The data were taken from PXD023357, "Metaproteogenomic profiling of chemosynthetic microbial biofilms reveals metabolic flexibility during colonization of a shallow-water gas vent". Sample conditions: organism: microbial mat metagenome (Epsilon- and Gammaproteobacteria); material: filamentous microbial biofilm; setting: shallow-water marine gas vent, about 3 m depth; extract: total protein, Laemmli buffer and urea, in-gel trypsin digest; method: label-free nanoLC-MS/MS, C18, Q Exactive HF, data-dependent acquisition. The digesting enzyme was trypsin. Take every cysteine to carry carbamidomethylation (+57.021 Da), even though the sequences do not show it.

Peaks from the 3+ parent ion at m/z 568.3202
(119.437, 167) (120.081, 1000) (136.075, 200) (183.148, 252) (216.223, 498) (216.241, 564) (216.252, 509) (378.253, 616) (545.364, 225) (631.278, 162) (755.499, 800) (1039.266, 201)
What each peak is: 120.081 = imm. F, 755.499 = y7, 378.253 = y7^2, 545.364 = y5, 631.278 = b5
Candidates: {"IVCEEVFAPIVSLVK": "tentative, 60%", "another sequence or form": "tentative, 40%"}
Precursor neutral mass: 1701.939 Da